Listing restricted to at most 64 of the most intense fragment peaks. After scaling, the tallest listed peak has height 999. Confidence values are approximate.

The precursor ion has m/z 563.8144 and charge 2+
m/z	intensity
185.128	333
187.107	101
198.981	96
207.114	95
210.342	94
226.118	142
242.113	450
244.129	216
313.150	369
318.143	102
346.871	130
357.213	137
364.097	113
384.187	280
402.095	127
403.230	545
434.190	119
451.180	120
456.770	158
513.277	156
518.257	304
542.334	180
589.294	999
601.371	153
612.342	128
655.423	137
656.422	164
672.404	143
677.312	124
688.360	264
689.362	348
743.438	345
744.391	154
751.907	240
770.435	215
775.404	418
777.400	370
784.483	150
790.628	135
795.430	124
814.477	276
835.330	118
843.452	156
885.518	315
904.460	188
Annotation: 601.371 y6 | 672.404 y7 +A | 743.438 y8 +A | 814.477 y9 +A | 885.518 y10 +A | 242.113 b2 +(+42.01)-AQ | 313.150 b3 +A | 384.187 b4 +A
Ranking:
- (+42.01)-AQAAAAAAQAIK (fairly high, 90%)
Theoretical neutral mass: 1125.6142 Da
Precursor mass error: +0.0 ppm
Share of listed intensity explained: 23%
Bond coverage: 5 of 11
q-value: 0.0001
Measured neutral mass: 1125.614 Da
Likely co-fragmented peptide: RLNEVYFPVQELGK [z=3] - 513.277 b4 | 612.342 b5 | 770.435 y7 | 775.404 b6

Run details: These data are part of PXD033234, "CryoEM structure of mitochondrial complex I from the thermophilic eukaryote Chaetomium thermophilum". Organism: Thermochaetoides thermophila. Experimental condition: material: purified mitochondrial complex I. Digestion of the proteins employed trypsin. Precursors were fragmented using HCD; instrument: Orbitrap Fusion Lumos.